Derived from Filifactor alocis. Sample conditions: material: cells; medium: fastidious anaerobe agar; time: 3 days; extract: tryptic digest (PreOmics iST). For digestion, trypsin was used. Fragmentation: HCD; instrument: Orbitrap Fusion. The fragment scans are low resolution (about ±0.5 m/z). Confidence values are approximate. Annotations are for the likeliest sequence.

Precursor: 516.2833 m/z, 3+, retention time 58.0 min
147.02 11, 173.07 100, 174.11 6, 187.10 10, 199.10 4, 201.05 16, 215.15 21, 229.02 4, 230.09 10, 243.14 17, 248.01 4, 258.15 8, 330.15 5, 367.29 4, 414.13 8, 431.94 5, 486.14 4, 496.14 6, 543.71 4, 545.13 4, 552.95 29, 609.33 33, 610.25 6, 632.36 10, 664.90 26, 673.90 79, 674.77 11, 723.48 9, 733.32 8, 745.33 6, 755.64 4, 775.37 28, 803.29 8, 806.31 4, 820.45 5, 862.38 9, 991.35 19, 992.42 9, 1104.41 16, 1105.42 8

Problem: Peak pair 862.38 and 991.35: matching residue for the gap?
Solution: Delta = 128.97; match: glutamate (E) (residue mass 129.04).

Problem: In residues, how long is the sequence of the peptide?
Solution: Length: 13 residues.

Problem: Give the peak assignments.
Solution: 147.02 (y1+), 248.01 (y2+), 733.32 (y6+), 367.29 (y6++), 862.38 (y7+), 431.94 (y7++), 991.35 (y8+), 496.14 (y8++), 1104.41 (y9+), 552.95 (y9++), 609.33 (y10++), 673.90 (y11++), 723.48 (y12++), 201.05 (b2+), 330.15 (b3+), 230.09 (y2-H2O+), 543.71 (y9-H2O++), 664.90 (y11-H2O++), 173.07 (a2+), 992.42 (y8+ iso1), 1105.42 (y9+ iso1)

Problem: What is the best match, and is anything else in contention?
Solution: TVEIIEEVRETTK
Estimated confidence: 99%

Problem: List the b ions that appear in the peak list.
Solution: b2 and b3.

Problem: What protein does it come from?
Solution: Electron transfer flavoprotein FAD-binding domain protein (etfA, D6GPW9), residues 185 to 197.